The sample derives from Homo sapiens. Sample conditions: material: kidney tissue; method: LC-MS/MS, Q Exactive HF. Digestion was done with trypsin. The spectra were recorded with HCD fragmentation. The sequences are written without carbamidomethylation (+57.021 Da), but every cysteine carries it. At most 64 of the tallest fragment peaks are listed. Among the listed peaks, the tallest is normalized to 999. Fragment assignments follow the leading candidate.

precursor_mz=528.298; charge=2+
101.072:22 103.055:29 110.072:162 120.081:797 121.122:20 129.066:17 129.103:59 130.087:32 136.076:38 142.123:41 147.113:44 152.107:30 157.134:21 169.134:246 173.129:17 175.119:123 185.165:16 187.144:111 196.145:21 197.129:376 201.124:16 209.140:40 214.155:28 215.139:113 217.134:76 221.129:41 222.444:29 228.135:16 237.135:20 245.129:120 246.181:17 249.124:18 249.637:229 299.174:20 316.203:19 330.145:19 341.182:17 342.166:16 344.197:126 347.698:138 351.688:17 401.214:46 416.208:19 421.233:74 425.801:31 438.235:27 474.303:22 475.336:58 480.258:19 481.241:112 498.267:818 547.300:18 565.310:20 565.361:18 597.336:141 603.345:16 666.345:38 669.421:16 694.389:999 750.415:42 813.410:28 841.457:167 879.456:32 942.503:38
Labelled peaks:
  175.119 y1
  401.214 y3
  498.267 y4
  249.637 y4^2
  597.336 y5
  299.174 y5^2
  694.389 y6
  347.698 y6^2
  841.457 y7
  421.233 y7^2
  942.503 y8
  215.139 b2
  480.258 y4-H2O
  481.241 y4-NH3
  197.129 b2-H2O
  344.197 b3-H2O
  187.144 a2
  217.134 internal FP-CO
  221.129 internal TF-CO
  245.129 internal FP
  249.124 internal TF
  120.081 immonium F
Best match: LTFPVPPER (confidence 0.99)
PTMs: none | Chemical formula: C50H78N12O13 | Matched intensity: 76% | Bonds covered: 7 of 8 | Protein match: Membrane-associated phosphatidylinositol transfer protein 1 (PITPNM1, O00562) | Measured neutral mass: 1054.581 Da | Order not fixed by the main ion series: P7-E8